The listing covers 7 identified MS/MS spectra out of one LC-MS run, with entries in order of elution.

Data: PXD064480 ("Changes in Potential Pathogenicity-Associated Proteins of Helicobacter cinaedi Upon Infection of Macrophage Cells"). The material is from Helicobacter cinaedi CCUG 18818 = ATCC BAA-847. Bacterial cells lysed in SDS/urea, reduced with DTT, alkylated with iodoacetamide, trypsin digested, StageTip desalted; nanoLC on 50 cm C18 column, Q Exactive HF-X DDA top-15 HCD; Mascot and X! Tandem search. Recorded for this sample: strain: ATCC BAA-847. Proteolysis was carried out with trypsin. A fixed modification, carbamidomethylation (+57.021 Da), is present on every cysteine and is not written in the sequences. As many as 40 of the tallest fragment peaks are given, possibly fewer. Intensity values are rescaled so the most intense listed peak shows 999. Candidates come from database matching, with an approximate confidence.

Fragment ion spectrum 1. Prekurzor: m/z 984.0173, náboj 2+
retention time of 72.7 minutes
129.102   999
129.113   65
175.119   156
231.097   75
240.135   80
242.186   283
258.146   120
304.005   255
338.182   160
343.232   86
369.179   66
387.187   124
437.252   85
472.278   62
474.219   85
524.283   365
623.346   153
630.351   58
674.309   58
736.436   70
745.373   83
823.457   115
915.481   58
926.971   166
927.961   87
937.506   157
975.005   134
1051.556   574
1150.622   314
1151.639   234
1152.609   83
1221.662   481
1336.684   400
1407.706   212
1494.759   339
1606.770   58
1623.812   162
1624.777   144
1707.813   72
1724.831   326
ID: IKTESADAVNNSLVSVYR with an M+1 precursor
Est. probability: 0.99
Calculated monoisotopic mass: 1965.0167 Da
Explained intensity: 69%
Bonds covered: 17 of 17
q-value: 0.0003
Order not shown by the fragments: none
Fragment matches:
129.102   999 [none]
129.113   65 [immonium R]
175.119   156 [y1]
231.097   75 [internal-TE]
240.135   80 [none]
242.186   283 [b2]
258.146   120 [none]
304.005   255 [none]
338.182   160 [y2]
343.232   86 [b3]
369.179   66 [none]
387.187   124 [none]
437.252   85 [y3]
472.278   62 [b4]
474.219   85 [none]
524.283   365 [y4]
623.346   153 [y5]
630.351   58 [b6]
674.309   58 [none]
736.436   70 [y6]
745.373   83 [b7]
823.457   115 [y7]
915.481   58 [b9]
926.971   166 [y17^2]
927.961   87 [none]
937.506   157 [y8]
975.005   134 [p-NH3^2]
1051.556   574 [y9]
1150.622   314 [y10]
1151.639   234 [none]
1152.609   83 [none]
1221.662   481 [y11]
1336.684   400 [y12]
1407.706   212 [y13]
1494.759   339 [y14]
1606.770   58 [y15-NH3]
1623.812   162 [y15]
1624.777   144 [none]
1707.813   72 [y16-NH3]
1724.831   326 [y16]

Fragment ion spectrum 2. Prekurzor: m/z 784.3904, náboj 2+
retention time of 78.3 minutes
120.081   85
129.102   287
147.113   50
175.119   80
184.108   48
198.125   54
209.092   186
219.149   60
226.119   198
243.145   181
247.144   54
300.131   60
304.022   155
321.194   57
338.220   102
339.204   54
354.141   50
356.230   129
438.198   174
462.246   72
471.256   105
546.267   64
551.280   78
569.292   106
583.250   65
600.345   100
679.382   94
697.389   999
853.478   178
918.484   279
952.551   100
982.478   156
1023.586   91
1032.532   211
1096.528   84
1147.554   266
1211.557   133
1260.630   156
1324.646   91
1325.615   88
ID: NKLDNPYM[Oxidation]LTWR with an M+1 precursor
Est. probability: 0.99
Calculated monoisotopic mass: 1565.7660 Da
Explained intensity: 38%
Bonds covered: 6 of 11
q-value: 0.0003
Order not shown by the fragments: N1-K2, P6-L9, T10-W11
Fragment matches:
120.081   85 [none]
129.102   287 [none]
147.113   50 [none]
175.119   80 [y1]
184.108   48 [none]
198.125   54 [none]
209.092   186 [none]
219.149   60 [none]
226.119   198 [b2-NH3]
243.145   181 [b2]
247.144   54 [none]
300.131   60 [none]
304.022   155 [none]
321.194   57 [none]
338.220   102 [b3-H2O]
339.204   54 [b3-NH3]
354.141   50 [none]
356.230   129 [b3]
438.198   174 [none]
462.246   72 [y3]
471.256   105 [b4]
546.267   64 [none]
551.280   78 [none]
569.292   106 [none]
583.250   65 [none]
600.345   100 [none]
679.382   94 [none]
697.389   999 [none]
853.478   178 [none]
918.484   279 [y7-CH4SO]
952.551   100 [none]
982.478   156 [y7]
1023.586   91 [none]
1032.532   211 [y8-CH4SO]
1096.528   84 [y8]
1147.554   266 [y9-CH4SO]
1211.557   133 [y9]
1260.630   156 [none]
1324.646   91 [y10]
1325.615   88 [none]

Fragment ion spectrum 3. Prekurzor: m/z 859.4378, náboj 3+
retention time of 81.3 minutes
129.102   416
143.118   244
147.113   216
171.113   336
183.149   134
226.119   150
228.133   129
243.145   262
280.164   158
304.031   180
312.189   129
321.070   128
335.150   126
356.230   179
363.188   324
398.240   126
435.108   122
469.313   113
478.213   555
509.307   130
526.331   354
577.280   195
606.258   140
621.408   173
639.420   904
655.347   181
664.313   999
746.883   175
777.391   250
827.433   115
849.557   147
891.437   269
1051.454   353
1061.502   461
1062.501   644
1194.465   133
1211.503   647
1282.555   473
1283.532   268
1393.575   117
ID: VAINKIPLTTNQACCNISVDSEK with an M+1 precursor
Est. probability: 0.98
Calculated monoisotopic mass: 2574.2782 Da
Explained intensity: 76%
Bonds covered: 15 of 22
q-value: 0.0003
Order not shown by the fragments: V1-A2, I3-N4, P7-L8, T9-Q12, S21-E22
Fragment matches:
129.102   416 [y1-H2O]
143.118   244 [a2]
147.113   216 [y1]
171.113   336 [b2]
183.149   134 [none]
226.119   150 [none]
228.133   129 [internal-IN]
243.145   262 [internal-NK]
280.164   158 [none]
304.031   180 [none]
312.189   129 [none]
321.070   128 [internal-CC]
335.150   126 [none]
356.230   179 [internal-INK]
363.188   324 [y3]
398.240   126 [b4]
435.108   122 [internal-CCN]
469.313   113 [internal-INKI]
478.213   555 [y4]
509.307   130 [b5-NH3]
526.331   354 [b5]
577.280   195 [y5]
606.258   140 [y10^2]
621.408   173 [b6-H2O]
639.420   904 [b6]
655.347   181 [none]
664.313   999 [y6]
746.883   175 [none]
777.391   250 [y7]
827.433   115 [none]
849.557   147 [b8]
891.437   269 [y8]
1051.454   353 [y9]
1061.502   461 [none]
1062.501   644 [none]
1194.465   133 [y10-NH3]
1211.503   647 [y10]
1282.555   473 [y11]
1283.532   268 [none]
1393.575   117 [y12-NH3]

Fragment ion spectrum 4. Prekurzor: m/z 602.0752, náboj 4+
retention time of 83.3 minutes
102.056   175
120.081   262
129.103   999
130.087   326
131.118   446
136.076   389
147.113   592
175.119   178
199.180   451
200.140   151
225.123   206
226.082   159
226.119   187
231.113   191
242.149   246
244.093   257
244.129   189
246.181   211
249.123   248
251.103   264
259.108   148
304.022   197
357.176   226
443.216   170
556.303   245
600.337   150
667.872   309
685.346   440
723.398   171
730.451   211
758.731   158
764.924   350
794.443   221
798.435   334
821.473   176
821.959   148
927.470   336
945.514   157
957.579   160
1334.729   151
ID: LQDYDKLSLENQNLKNELVK with an M+1 precursor
Est. probability: 0.90
Calculated monoisotopic mass: 2403.2646 Da
Explained intensity: 42%
Bonds covered: 9 of 19
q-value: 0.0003
Order not shown by the fragments: L1-Q2, Y4-K6, S8-E10, N11-Q12, N13-L14, K15-L18
Fragment matches:
102.056   175 [immonium E]
120.081   262 [none]
129.103   999 [y1-H2O]
130.087   326 [y1-NH3]
131.118   446 [none]
136.076   389 [immonium Y]
147.113   592 [y1]
175.119   178 [none]
199.180   451 [none]
200.140   151 [none]
225.123   206 [b2-NH3]
226.082   159 [none]
226.119   187 [none]
231.113   191 [none]
242.149   246 [b2]
244.093   257 [none]
244.129   189 [none]
246.181   211 [y2]
249.123   248 [none]
251.103   264 [none]
259.108   148 [none]
304.022   197 [none]
357.176   226 [b3]
443.216   170 [none]
556.303   245 [none]
600.337   150 [y10^2]
667.872   309 [none]
685.346   440 [none]
723.398   171 [none]
730.451   211 [y6]
758.731   158 [none]
764.924   350 [y13^2]
794.443   221 [none]
798.435   334 [none]
821.473   176 [y14^2]
821.959   148 [none]
927.470   336 [none]
945.514   157 [none]
957.579   160 [y8]
1334.729   151 [none]

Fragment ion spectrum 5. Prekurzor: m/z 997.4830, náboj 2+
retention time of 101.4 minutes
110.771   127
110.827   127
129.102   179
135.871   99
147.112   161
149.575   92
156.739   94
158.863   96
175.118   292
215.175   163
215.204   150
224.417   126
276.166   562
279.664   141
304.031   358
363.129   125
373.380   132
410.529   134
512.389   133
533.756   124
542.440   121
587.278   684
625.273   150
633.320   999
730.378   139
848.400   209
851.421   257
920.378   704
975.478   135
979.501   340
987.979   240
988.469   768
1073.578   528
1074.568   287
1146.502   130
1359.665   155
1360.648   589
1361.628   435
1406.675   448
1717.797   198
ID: RVSEDSMDLLVDVEETR with an M+1 precursor
Est. probability: 0.90
Calculated monoisotopic mass: 1991.9470 Da
Explained intensity: 55%
Bonds covered: 5 of 16
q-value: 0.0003
Order not shown by the fragments: R1-D5, S6-D8, L9-D12, V13-E15
Fragment matches:
110.771   127 [none]
110.827   127 [none]
129.102   179 [none]
135.871   99 [none]
147.112   161 [none]
149.575   92 [none]
156.739   94 [none]
158.863   96 [none]
175.118   292 [y1]
215.175   163 [none]
215.204   150 [none]
224.417   126 [none]
276.166   562 [y2]
279.664   141 [none]
304.031   358 [none]
363.129   125 [none]
373.380   132 [none]
410.529   134 [none]
512.389   133 [none]
533.756   124 [none]
542.440   121 [none]
587.278   684 [b5]
625.273   150 [none]
633.320   999 [y5]
730.378   139 [none]
848.400   209 [none]
851.421   257 [none]
920.378   704 [b8]
975.478   135 [none]
979.501   340 [none]
987.979   240 [p-H2O^2]
988.469   768 [p-NH3^2]
1073.578   528 [y9]
1074.568   287 [none]
1146.502   130 [none]
1359.665   155 [none]
1360.648   589 [b12]
1361.628   435 [none]
1406.675   448 [y12]
1717.797   198 [b15]

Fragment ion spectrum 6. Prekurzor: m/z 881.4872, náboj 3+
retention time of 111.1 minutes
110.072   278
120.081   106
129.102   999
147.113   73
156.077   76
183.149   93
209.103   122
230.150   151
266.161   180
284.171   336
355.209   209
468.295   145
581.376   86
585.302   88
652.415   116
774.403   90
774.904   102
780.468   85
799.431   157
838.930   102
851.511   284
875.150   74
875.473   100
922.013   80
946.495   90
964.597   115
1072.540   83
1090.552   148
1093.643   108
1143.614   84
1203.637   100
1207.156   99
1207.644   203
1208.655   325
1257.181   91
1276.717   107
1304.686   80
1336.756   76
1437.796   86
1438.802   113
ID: KVGANDTLFGSITKDEIAQALLAHK with an M+2 precursor
Est. probability: 0.99
Calculated monoisotopic mass: 2639.4283 Da
Explained intensity: 88%
Bonds covered: 18 of 24
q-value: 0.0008
Order not shown by the fragments: K1-V2, G3-D6, T7-L8, G10-S11
Fragment matches:
110.072   278 [immonium H]
120.081   106 [immonium F]
129.102   999 [y1-H2O]
147.113   73 [y1]
156.077   76 [none]
183.149   93 [none]
209.103   122 [internal-AH]
230.150   151 [internal-TK]
266.161   180 [y2-H2O]
284.171   336 [y2]
355.209   209 [y3]
468.295   145 [y4]
581.376   86 [y5]
585.302   88 [b6]
652.415   116 [y6]
774.403   90 [b15^2]
774.904   102 [b15^2 isotope]
780.468   85 [y7]
799.431   157 [b8]
838.930   102 [b16^2]
851.511   284 [y8]
875.150   74 [p-NH3^3]
875.473   100 [none]
922.013   80 [none]
946.495   90 [b9]
964.597   115 [y9]
1072.540   83 [b11-H2O]
1090.552   148 [b11]
1093.643   108 [y10]
1143.614   84 [b22^2]
1203.637   100 [b12]
1207.156   99 [y23^2]
1207.644   203 [none]
1208.655   325 [y11]
1257.181   91 [none]
1276.717   107 [none]
1304.686   80 [b13]
1336.756   76 [y12]
1437.796   86 [y13]
1438.802   113 [y13 isotope]

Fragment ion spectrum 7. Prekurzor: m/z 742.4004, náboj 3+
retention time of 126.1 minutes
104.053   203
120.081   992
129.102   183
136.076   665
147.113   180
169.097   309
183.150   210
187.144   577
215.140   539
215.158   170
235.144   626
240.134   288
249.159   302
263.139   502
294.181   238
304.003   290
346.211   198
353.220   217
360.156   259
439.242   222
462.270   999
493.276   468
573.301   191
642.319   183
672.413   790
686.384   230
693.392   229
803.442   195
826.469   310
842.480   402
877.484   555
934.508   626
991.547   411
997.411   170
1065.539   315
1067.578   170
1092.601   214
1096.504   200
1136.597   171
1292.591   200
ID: VYAPAALVGVFAMGPSSIFAQK with an M+1 precursor
Est. probability: 0.99
Calculated monoisotopic mass: 2223.1762 Da
Explained intensity: 56%
Bonds covered: 13 of 21
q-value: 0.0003
Order not shown by the fragments: V1-Y2, A3-A6, V8-G9, P15-S16, S17-I18, A20-Q21
Fragment matches:
104.053   203 [immonium M]
120.081   992 [immonium F]
129.102   183 [y1-H2O]
136.076   665 [immonium Y]
147.113   180 [y1]
169.097   309 [internal-AP]
183.150   210 [none]
187.144   577 [none]
215.140   539 [none]
215.158   170 [none]
235.144   626 [a2]
240.134   288 [internal-APA]
249.159   302 [none]
263.139   502 [b2]
294.181   238 [none]
304.003   290 [none]
346.211   198 [y3]
353.220   217 [internal-PAAL]
360.156   259 [none]
439.242   222 [y8^2]
462.270   999 [none]
493.276   468 [y4]
573.301   191 [b6]
642.319   183 [y12^2]
672.413   790 [none]
686.384   230 [b7]
693.392   229 [y6]
803.442   195 [none]
826.469   310 [none]
842.480   402 [b9]
877.484   555 [y8]
934.508   626 [y9]
991.547   411 [none]
997.411   170 [none]
1065.539   315 [y10]
1067.578   170 [none]
1092.601   214 [none]
1096.504   200 [none]
1136.597   171 [y11]
1292.591   200 [none]